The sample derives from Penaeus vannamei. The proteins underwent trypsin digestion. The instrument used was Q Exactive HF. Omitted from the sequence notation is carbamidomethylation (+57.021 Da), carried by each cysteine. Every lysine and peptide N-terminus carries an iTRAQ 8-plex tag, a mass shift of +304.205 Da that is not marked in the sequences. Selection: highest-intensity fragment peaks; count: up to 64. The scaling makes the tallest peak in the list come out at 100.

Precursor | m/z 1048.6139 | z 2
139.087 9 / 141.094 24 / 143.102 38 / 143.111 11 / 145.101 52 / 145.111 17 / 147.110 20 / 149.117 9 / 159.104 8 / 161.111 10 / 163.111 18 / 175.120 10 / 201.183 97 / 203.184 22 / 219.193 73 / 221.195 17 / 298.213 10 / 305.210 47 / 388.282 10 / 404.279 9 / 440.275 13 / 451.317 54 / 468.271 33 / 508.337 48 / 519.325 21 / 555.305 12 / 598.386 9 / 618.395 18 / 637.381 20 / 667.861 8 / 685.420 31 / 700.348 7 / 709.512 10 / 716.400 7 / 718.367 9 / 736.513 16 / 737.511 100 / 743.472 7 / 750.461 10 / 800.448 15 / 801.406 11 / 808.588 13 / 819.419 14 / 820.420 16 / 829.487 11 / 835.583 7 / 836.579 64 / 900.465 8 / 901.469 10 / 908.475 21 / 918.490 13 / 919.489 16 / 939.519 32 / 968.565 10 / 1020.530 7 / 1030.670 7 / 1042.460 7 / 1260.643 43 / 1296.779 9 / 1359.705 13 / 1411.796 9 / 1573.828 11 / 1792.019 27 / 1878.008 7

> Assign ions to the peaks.
305.21 tag ion, 451.32 y1, 598.39 y2, 685.42 y3, 709.51 a1, 737.51 b1, 800.45 y4, 808.59 a2, 836.58 b2, 1260.64 y8, 1296.78 b6, 1359.71 y9, 1411.80 b7

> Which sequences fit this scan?
KVPFTDDSFK
How sure: very high, 99%

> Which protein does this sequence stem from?
Alanine--tRNA ligase (C7M84_024675, A0A3R7PZK5), residues 507 to 516.